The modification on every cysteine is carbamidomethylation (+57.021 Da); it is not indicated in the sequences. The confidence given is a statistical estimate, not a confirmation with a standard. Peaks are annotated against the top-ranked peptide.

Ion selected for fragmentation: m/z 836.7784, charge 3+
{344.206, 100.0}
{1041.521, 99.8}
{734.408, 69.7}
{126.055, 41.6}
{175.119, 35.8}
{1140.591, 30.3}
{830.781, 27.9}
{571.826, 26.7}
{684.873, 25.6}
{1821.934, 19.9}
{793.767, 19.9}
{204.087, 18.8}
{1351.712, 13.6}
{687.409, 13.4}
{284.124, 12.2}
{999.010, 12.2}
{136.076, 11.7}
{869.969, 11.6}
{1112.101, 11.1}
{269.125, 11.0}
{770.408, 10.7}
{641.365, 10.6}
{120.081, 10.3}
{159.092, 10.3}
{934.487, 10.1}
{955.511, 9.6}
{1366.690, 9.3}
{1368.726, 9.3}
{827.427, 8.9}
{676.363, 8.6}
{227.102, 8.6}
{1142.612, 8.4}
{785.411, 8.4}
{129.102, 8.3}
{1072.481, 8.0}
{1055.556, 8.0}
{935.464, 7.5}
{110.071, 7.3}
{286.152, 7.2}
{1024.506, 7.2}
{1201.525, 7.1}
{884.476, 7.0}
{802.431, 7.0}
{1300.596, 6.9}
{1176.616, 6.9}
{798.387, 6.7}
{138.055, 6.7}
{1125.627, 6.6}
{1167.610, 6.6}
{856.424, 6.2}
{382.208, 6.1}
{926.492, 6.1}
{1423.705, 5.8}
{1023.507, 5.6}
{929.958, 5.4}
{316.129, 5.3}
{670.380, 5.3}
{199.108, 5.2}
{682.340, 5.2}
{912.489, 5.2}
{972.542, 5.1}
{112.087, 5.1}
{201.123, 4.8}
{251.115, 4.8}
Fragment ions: 175.119 [y1], 687.409 [y5], 344.206 [y5^2], 802.431 [y6], 972.542 [y8], 571.826 [y10^2], 1368.726 [y12], 684.873 [y12^2], 734.408 [y13^2], 869.969 [y16^2], 934.487 [y17^2], 999.010 [y18^2], 1055.556 [y19^2], 1112.101 [y20^2], 793.767 [y21^3], 286.152 [b2], 641.365 [b5], 770.408 [b6], 827.427 [b7], 926.492 [b8], 1041.521 [b9], 1140.591 [b10], 1366.690 [b12], 1423.705 [b13], 1821.934 [b17], 1167.610 [b21^2], 670.380 [y5-NH3], 785.411 [y6-NH3], 884.476 [y7-NH3], 955.511 [y8-NH3], 1125.627 [y10-NH3], 1351.712 [y12-NH3], 676.363 [y12-NH3^2], 269.125 [b2-NH3], 382.208 [b3-NH3], 1023.507 [b9-H2O], 1024.506 [b9-NH3], 830.781 [prec-H2O^3], 199.108 [int(PE-CO)], 227.102 [int(PE)], 284.124 [int(PEG)], 112.087 [R-NH3 immonium], 159.092 [W immonium]
Call: ERLIEEGVDVPEGLAVDWIGRR
Certainty: 99%
Modified residues: none; Formula: C110H178N32O35; Calculated mass: 2507.3132 Da; Precursor error: +0.1 ppm; Bond coverage: 16 of 21; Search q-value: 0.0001; Protein: Pro-epidermal growth factor (EGF, P01133); Position in protein: 547-568; Measured neutral mass: 2507.313 Da

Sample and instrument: Organism: Homo sapiens. The sample: material: urine; method: Orbitrap Exploris 480, FAIMS 3 compensation voltages, 180 min gradient. Proteins were proteolysed with trypsin. For these spectra the fragmentation method was HCD.